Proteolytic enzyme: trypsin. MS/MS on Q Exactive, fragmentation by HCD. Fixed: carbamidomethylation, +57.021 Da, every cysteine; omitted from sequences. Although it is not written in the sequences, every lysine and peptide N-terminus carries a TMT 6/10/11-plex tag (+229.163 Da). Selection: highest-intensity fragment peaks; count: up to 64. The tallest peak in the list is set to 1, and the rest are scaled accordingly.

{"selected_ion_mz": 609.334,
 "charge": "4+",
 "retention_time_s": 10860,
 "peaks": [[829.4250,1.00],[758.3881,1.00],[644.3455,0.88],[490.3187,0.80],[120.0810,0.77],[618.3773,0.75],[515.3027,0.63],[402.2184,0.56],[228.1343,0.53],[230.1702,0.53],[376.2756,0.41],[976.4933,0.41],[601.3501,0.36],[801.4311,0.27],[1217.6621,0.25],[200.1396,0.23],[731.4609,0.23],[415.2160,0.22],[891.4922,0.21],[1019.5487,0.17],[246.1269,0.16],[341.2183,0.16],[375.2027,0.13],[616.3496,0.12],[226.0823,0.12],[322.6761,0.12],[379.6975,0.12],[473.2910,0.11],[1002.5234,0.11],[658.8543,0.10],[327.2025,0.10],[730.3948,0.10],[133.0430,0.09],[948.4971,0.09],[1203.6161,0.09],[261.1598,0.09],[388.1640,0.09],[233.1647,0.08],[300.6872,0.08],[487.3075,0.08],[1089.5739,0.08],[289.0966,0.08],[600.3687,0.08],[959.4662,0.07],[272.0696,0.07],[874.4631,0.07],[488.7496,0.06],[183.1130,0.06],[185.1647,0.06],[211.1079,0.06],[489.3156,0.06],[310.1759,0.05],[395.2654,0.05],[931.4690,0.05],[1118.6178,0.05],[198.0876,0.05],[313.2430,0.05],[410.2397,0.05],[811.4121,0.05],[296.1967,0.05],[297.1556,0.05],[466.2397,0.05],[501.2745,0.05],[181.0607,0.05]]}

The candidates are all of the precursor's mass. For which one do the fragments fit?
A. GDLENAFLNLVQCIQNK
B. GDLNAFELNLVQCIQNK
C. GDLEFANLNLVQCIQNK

Choose A, GDLENAFLNLVQCIQNK. Ion matches (b and y): 16 for A, 13 for B and 14 for C.

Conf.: confident, 99%
Fragment assignments:
376.28 y1
490.32 y2
618.38 y3
731.46 y4
891.49 y5
1019.55 y6
1118.62 y7
616.35 y8 2+
402.22 b2
515.30 b3
644.35 b4
758.39 b5
829.43 b6
976.49 b7
1089.57 b8
1203.62 b9
473.29 y2-NH3
600.37 y3-H2O
601.35 y3-NH3
874.46 y5-NH3
1002.52 y6-NH3
811.41 b6-H2O
959.47 b7-NH3
487.31 a3
730.39 a5
801.43 a6
948.50 a7
1217.66 parent 2+
200.14 LN-CO internal
228.13 LN internal
233.16 FL-CO internal
261.16 FL internal
289.10 QC internal
327.20 NLV internal
341.22 LNL internal
375.20 FLN internal
388.16 VQC internal
120.08 immonium F
133.04 immonium C(cam)
230.17 tag ion